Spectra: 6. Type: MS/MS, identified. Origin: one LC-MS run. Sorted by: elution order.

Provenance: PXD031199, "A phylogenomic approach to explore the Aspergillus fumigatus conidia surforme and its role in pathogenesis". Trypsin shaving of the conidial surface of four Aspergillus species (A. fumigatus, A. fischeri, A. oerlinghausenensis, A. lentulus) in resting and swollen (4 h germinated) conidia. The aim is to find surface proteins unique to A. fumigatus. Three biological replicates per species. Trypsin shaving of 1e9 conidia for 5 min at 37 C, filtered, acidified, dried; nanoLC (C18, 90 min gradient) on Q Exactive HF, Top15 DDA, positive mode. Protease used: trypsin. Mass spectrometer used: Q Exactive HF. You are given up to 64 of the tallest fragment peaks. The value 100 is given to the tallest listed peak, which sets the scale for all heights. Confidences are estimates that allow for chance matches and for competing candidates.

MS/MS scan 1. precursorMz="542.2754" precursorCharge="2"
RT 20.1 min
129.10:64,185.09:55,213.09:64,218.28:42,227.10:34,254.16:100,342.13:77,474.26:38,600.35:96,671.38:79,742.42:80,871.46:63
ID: PEDAAPNITR [90%]
Residues the ladder does not order: P1-E2, P6-R10
Assignments: 227.10: b2, 342.13: b3, 600.35: y5, 671.38: y6, 742.42: y7

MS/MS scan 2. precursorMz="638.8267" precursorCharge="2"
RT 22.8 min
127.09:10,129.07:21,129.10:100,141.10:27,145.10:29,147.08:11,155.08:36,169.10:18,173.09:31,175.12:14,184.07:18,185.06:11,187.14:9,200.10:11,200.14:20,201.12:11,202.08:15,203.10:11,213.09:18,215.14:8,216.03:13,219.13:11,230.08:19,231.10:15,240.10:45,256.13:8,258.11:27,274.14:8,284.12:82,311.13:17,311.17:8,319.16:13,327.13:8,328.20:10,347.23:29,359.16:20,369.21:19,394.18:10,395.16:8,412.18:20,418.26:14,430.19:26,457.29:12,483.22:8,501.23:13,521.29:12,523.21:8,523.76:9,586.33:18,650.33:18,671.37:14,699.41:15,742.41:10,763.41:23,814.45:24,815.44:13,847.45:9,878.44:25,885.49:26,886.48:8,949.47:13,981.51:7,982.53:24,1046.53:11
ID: ATEQATEQAKLS [90%]
Residues the ladder does not order: A1-T2, E3-Q4, T6-Q8, L11-S12
Assignments: 145.10: a2, 155.08: b2-H2O, 173.09: b2, 201.12: y2-H2O, 219.13: y2, 274.14: a3, 284.12: b3-H2O, 328.20: internal-QAK, 347.23: y3, 359.16: internal-TEQ, 412.18: b4-H2O, 418.26: y4, 430.19: b4, 483.22: b5-H2O, 501.23: b5, 847.45: y8

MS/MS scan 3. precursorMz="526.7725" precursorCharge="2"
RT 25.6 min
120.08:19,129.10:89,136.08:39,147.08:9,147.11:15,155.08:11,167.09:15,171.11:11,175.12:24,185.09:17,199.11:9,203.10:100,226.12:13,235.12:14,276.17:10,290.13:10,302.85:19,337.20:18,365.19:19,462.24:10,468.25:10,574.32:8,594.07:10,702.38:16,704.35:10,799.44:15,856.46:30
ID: GIGHPTTVSPS [99%]
Residues the ladder does not order: G1-I2, G3-H4, P5-V8, P10-S11
Assignments: 171.11: b2, 185.09: y2-H2O, 203.10: y2, 290.13: y3, 337.20: a4, 365.19: b4

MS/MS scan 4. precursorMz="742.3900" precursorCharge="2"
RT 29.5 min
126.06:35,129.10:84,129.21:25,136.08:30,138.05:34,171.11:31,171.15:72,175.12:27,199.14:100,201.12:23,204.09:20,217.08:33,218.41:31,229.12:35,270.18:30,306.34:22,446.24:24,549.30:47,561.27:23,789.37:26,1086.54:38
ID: VVAQPTVVEDNGQK [90%]
Residues the ladder does not order: P5-V7, V8-E9, N11-K14
Assignments: 129.10: y1-H2O, 171.15: a2, 199.14: b2, 270.18: b3, 446.24: y4, 561.27: y5, 789.37: y7, 1086.54: y10

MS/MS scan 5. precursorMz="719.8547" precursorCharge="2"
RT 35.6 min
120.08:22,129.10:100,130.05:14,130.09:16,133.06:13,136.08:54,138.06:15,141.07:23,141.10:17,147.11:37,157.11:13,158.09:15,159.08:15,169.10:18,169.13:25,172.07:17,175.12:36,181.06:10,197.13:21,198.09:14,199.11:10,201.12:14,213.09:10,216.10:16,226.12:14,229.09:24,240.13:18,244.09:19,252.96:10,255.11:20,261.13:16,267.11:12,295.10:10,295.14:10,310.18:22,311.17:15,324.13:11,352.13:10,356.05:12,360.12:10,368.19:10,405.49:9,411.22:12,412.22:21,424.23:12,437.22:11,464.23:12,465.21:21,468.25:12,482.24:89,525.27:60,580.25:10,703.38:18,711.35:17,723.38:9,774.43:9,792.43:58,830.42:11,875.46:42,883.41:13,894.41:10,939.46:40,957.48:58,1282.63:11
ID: GTNGGLM(+15.99)APVGGTYK [99%]
Residues the ladder does not order: G1-T2, N3-L6, A8-V10
Assignments: 129.10: y1-H2O, 130.09: y1-NH3, 136.08: Imm-Y, 141.07: b2-H2O, 147.11: y1, 159.08: b2, 198.09: internal-GGT-H2O, 216.10: internal-GGT, 229.09: internal-NGG, 255.11: b3-H2O, 310.18: y2, 311.17: internal-PVGG, 411.22: y3, 412.22: internal-PVGGT, 468.25: y4, 482.24: b6-H2O, 525.27: y5, 703.38: y7-H2O, 711.35: precursor-NH3++, 792.43: y8, 875.46: y9-CH4SO, 939.46: y9

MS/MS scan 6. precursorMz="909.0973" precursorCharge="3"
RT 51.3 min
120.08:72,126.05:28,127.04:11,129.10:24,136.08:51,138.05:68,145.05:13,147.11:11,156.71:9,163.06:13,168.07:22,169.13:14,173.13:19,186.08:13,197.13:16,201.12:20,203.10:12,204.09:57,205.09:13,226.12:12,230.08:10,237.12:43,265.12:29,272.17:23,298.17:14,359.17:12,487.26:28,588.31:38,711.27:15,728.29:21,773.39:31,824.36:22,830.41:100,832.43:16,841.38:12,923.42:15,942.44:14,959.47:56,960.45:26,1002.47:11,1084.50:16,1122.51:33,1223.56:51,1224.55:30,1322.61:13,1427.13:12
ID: AANDGGNQIVSGFATVTYEGGQTSQRP [90%]
Residues the ladder does not order: A1-Q8, V10-G12, F13-T15, G21-Q22, S24-Q25, R26-P27
Assignments: 120.08: Imm-F, 136.08: Imm-Y, 173.13: internal-TV-CO, 201.12: internal-TV, 230.08: internal-ND, 237.12: internal-TY-CO, 265.12: internal-TY, 272.17: y2, 487.26: y4, 588.31: y5, 711.27: b8-NH3, 728.29: b8, 773.39: y7, 824.36: b9-NH3, 830.41: y8, 841.38: b9, 923.42: b10-NH3, 942.44: y9-NH3, 959.47: y9, 1084.50: b12, 1122.51: y10, 1223.56: y11, 1322.61: y12